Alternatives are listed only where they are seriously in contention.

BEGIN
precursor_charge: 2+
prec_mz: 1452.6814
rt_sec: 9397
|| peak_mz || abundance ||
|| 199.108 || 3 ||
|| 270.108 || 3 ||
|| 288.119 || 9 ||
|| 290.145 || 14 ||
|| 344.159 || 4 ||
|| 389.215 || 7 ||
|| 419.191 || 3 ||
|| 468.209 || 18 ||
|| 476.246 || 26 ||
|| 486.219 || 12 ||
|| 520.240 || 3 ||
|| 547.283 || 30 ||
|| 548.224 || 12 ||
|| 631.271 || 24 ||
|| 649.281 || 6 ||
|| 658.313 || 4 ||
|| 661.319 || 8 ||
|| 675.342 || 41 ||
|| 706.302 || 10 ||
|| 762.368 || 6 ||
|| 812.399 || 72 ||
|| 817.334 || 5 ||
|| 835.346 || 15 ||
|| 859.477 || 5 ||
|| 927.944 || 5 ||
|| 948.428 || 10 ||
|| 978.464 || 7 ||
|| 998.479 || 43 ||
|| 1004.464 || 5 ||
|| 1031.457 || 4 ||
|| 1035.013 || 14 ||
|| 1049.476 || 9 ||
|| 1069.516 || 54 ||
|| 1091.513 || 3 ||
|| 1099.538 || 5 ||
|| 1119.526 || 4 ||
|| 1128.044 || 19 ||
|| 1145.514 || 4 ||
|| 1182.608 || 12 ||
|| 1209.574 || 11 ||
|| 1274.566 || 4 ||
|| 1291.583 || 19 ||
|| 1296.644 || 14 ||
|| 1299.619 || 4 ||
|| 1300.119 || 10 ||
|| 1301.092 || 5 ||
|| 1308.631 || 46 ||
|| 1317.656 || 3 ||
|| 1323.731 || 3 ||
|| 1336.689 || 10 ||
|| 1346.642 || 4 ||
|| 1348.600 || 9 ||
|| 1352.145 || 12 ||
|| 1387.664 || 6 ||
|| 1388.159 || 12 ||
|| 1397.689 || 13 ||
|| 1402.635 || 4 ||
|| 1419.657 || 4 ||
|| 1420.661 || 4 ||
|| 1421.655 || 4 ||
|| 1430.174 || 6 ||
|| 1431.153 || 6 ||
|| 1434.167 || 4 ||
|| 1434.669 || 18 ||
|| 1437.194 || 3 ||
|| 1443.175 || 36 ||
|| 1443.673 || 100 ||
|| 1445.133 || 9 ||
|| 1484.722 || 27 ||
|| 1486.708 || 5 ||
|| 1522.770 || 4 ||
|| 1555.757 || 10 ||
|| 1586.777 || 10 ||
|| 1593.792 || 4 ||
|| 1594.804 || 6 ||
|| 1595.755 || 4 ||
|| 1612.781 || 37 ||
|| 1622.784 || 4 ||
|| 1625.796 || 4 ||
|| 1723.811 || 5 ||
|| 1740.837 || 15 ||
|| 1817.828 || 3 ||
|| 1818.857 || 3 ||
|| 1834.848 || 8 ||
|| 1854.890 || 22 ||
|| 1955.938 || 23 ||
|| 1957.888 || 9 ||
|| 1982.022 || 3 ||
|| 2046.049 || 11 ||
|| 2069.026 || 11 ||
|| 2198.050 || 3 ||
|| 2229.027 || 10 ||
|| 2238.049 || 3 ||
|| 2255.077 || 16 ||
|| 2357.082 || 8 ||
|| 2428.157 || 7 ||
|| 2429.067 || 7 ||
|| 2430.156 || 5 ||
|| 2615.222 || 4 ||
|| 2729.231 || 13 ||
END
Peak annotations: 290.145 = y2+ +DR, 389.215 = y3+ +V, 476.246 = y4+ +S, 547.283 = y5+ +A, 675.342 = y6+ +Q, 812.399 = y7+ +H, 998.479 = y8+ +W, 1069.516 = y9+ +A, 1182.608 = y10+ +I, 1296.644 = y11+ +N, 1397.689 = y12+ +T, 1484.722 = y13+ +S, 1555.757 = y14+ +A, 1612.781 = y15+ +G, 1740.837 = y16+ +Q, 1854.890 = y17+ +N, 927.944 = y17++, 1955.938 = y18+ +T, 978.464 = y18++, 2069.026 = y19+ +L, 1035.013 = y19++, 2198.050 = y20+ +E, 1099.538 = y20++, 2255.077 = y21+ +G, 1128.044 = y21++, 1209.574 = y22++ +Y, 1308.631 = y24++ +PT, 1352.145 = y25++ +S, 1387.664 = y26++ +A, 2615.222 = b25+, 658.313 = y6-NH3+, 1595.755 = y15-NH3+, 1723.811 = y16-NH3+, 2238.049 = y21-NH3+, 1119.526 = y21-NH3++, 1300.119 = y24-NH3++, 1274.566 = b12-H2O+, 1402.635 = b14-H2O+, 1817.828 = b18-H2O+, 1443.673 = parent-H2O++, 199.108 = internal PT, 344.159 = internal TNQ, 419.191 = internal PTYG, 661.319 = internal PTYGEL, 1388.159 = y26++ M+1
Proposed sequence: (carb)-SASPTYGELTNQGASTNIAWHQASVDR
Assignment confidence: 0.40
Not ruled out: another sequence or form - 0.60

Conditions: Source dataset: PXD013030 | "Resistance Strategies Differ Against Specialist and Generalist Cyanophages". Sample details: organism: Synechococcus; treatment: cyanophage infection. Proteins were cut into peptides with trypsin. The mass spectrometer used was Q Exactive, with HCD as the fragmentation method.